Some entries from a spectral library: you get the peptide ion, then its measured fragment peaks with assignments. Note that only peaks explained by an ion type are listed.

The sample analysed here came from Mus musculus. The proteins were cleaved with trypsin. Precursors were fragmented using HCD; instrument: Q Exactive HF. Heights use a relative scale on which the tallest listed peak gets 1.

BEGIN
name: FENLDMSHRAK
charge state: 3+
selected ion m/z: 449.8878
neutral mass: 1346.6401
Peak m/z  abundance ion
102.055   0.14      immonium E
104.053   0.08      immonium M
110.072   0.59      immonium H
120.081   1.00      immonium F
129.102   0.71      y1-H2O
130.087   0.41      y1-NH3
147.113   0.43      y1
200.140   0.11      y2-H2O
249.123   0.18      a2
536.273   0.18      y9++
598.347   0.10      y5
600.796   0.12      y10++
729.387   0.09      y6
844.413   0.15      y7
END
Certainty: 0.99

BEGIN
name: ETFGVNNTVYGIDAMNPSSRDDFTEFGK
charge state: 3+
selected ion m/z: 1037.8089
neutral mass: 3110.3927
Peak m/z  abundance ion
120.081   0.46      immonium F
129.102   0.16      y1-H2O
147.113   0.11      y1
204.134   0.15      y2
213.088   0.20      b2-H2O
231.097   0.11      b2
351.202   0.24      y3
360.156   0.24      b3-H2O
417.177   0.29      b4-H2O
435.188   0.13      b4
516.246   0.17      b5-H2O
851.382   0.20      y15++
908.900   0.13      y16++
909.398   0.18      y16++ isotope
965.439   0.11      y17++
993.951   0.44      y18++
1075.483  0.67      y19++
1075.982  1.00      y19++ isotope
1125.025  0.23      y20++
1125.513  0.48      b10
1175.550  0.16      y21++
1176.044  0.34      y21++ isotope
1232.565  0.14      y22++
1233.060  0.30      y22++ isotope
1281.071  0.18      y23-NH3++
1289.585  0.37      y23++
1385.629  0.15      y12
END
Certainty: 0.99

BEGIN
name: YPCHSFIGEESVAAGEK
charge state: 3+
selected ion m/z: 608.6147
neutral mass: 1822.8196
Peak m/z  abundance ion
102.055   0.51      immonium E
110.072   0.32      immonium H
120.081   0.35      immonium F
129.103   0.68      y1-H2O
130.086   0.27      y1-NH3
136.076   1.00      immonium Y
147.113   0.62      y1
187.072   0.34      GE internal
189.087   0.23      ES-CO internal
217.082   0.49      ES internal
243.110   0.25      b2-H2O
333.177   0.30      y3
404.214   0.34      y4
475.251   0.86      y5
574.321   0.27      y6
661.354   0.59      y7
735.292   0.29      b6
790.395   0.40      y8
848.375   0.19      b7
976.460   0.41      y10
END
Certainty: 0.99